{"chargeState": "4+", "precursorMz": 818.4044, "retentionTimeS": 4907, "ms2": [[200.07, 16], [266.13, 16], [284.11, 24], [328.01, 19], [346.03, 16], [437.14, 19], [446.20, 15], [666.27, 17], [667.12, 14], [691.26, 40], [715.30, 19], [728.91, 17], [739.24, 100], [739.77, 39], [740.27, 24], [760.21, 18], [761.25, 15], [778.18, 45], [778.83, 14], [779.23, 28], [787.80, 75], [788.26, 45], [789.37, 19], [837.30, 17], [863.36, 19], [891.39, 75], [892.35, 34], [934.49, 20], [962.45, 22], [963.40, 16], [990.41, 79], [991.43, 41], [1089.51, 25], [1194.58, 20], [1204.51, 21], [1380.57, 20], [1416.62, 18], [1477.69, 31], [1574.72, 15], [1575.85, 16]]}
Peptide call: [Carbamyl]-RPC[Carbamidomethyl]FSSLVVDETYVPPPFSDDKFIFHK
Confidence in the match: fair
Close rivals: none
Measured neutral mass: 3269.588 Da
Fragment matches: {"y2": 284.11, "y7": 934.49, "y11": 1380.57, "y12": 1477.69, "y12++": 739.24, "y13": 1574.72, "y13++": 787.80, "y14++": 837.30, "b1": 200.07, "b6": 778.18, "b7": 891.39, "b7++": 446.20, "b8": 990.41, "b9": 1089.51, "b10": 1204.51, "y2-H2O": 266.13, "y13-H2O++": 778.83, "b6-H2O": 760.21, "b12-H2O": 1416.62, "a7": 863.36, "a8": 962.45, "b5++ or y5++": 346.03, "b5 or y5": 691.26, "b7 isotope": 892.35, "b8 isotope": 991.43, "y13 isotope": 1575.85}

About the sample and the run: Digest: trypsin. The fragments were produced by HCD. MS2 resolution: low (0.5 m/z tolerance).